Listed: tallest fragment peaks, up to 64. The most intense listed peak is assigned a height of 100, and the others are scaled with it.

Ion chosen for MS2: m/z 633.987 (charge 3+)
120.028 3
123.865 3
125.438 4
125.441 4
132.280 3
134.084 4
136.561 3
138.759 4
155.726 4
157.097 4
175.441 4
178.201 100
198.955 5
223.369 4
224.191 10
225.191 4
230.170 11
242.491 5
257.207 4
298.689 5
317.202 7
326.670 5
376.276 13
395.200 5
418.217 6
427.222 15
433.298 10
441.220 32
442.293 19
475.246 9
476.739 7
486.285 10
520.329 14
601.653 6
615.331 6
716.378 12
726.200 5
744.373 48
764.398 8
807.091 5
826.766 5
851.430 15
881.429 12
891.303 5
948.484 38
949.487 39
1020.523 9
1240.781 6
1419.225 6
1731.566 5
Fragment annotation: b6 744.373, y7 isotope 949.487, y7 948.484, b7 2+ 441.220, y6 851.430, y3 520.329, y1 376.276, a6 716.378, b7 881.429, tag ion 230.170, y2 433.298, y5 764.398, b1 317.202, b8 2+ 476.739, b5 615.331
Ranking:
  [+229.1629]-SPSGGEHAPSEDSGK[+229.1629] [confident, 99%]
Modified residues: a TMT 6/10/11-plex tag on the N-terminus and a TMT 6/10/11-plex tag on K15 | Formula: C73[13C]8H128N20[15N]2O30 | Share of listed intensity explained: 48% | Cleavages seen: 10 of 14 | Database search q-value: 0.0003 | Protein match: Phosphatidylinositol-3-phosphate phosphatase MTMR7 (Mtmr7, Q9Z2C9) | Position in protein: 634-648 | Protein's organism: Mus musculus | Measured neutral mass: 1898.939 Da | Order not fixed by the main ion series: P2-G5, E11-D12

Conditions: This sample is of Mus musculus origin. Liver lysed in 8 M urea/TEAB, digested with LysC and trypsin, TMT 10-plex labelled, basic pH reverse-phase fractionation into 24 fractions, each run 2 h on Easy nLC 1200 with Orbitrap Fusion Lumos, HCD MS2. Conditions of this sample: run type: fraction series; material: liver; genotype: Hlcs floxed; time: 24 h fasted; tmt mix: eGFP-injected control and iCre-injected Hlcs liver knockout; fraction: 11. Proteins were digested with trypsin. Fragmentation was carried out by HCD, with Orbitrap Fusion Lumos as the instrument.